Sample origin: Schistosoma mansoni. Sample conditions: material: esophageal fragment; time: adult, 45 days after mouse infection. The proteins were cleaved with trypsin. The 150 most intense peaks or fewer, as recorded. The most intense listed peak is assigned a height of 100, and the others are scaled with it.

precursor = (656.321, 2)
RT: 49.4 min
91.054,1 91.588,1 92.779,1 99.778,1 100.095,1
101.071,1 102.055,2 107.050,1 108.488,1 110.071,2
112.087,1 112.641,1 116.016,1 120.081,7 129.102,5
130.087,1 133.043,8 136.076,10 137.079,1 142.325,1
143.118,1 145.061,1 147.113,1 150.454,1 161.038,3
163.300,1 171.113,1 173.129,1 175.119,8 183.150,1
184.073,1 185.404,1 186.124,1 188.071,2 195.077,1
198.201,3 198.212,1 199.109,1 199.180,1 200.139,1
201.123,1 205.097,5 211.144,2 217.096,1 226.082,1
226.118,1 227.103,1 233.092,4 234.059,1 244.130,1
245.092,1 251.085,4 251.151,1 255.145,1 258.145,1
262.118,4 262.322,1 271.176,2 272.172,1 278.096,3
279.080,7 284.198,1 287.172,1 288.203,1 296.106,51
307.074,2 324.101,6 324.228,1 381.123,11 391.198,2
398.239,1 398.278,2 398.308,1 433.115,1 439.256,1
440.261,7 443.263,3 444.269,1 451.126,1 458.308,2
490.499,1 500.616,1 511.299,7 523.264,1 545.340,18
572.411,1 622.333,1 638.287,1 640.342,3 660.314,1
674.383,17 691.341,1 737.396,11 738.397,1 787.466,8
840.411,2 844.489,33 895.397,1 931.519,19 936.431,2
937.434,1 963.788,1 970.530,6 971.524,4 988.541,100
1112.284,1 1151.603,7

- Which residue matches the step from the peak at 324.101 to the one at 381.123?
  Here the gap is 57.022, a match for glycine (G) with its residue mass of 57.021.

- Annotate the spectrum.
  y10: 988.541
a2: 296.106
y8: 844.489
y9: 931.519
y5: 545.340
y6: 674.383
b3: 381.123
immonium Y: 136.076
a1: 133.043
y7: 787.466
y1: 175.119
y11: 1151.603
b2: 324.101
y10-H2O: 970.530
y4: 458.308
immonium E: 102.055
y2-NH3: 271.176
int(GL): 171.113
y2: 288.203
int(GS): 145.061
int(GLL): 284.198
int(GL-CO): 143.118
int(SGL): 258.145
immonium R-NH3: 112.087
immonium Y 13C: 137.079

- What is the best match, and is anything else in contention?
  * C(cam)YGSGLESGLLR	very strong